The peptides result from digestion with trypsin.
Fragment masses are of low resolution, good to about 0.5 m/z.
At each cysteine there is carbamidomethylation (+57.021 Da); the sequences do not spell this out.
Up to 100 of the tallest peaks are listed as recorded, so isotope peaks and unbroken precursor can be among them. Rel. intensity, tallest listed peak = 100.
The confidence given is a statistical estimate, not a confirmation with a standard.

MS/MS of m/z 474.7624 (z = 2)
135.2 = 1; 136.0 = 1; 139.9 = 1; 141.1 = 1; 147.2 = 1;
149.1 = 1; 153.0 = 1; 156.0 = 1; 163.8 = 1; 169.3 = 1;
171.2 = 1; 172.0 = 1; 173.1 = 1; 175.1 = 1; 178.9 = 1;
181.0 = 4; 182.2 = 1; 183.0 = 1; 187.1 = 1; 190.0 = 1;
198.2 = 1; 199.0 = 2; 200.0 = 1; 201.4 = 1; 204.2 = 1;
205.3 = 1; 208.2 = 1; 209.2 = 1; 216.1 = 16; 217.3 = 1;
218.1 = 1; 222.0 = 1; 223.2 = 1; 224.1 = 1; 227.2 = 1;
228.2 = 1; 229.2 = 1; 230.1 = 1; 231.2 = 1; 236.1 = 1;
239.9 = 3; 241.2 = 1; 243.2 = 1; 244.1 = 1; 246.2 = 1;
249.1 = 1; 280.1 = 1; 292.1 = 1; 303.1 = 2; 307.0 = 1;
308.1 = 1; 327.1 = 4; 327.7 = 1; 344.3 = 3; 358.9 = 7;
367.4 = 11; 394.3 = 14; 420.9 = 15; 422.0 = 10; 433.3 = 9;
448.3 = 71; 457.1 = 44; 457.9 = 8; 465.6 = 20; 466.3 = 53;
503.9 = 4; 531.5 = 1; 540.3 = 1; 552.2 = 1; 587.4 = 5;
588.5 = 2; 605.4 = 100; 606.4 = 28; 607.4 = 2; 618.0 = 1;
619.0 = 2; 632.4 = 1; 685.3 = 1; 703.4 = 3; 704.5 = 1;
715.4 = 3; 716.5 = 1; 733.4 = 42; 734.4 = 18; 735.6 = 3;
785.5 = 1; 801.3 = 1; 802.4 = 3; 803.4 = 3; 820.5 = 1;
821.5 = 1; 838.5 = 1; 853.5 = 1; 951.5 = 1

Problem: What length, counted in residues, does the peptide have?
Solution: The peptide has 8 residues.

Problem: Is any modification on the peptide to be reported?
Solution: Yes, the following: oxidation on P4 and oxidation on M6.

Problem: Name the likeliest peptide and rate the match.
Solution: SQKP[Oxidation]VM[Oxidation]VK
Confidence: fairly confident, 85%
Runners-up: none of these - doubtful, 15%

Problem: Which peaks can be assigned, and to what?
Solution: 605.4 [y5], 733.4 [y6], 367.4 [y6++], 216.1 [b2], 344.3 [b3], 457.1 [b4], 703.4 [b6], 802.4 [b7], 587.4 [y5-H2O], 715.4 [y6-H2O], 327.1 [b3-NH3], 465.6 [prec-H2O++], 457.9 [b4 iso1], 588.5 [y5-H2O iso1], 606.4 [y5 iso1], 704.5 [b6 iso1], 734.4 [y6 iso1]

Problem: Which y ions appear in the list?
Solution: y5 and y6.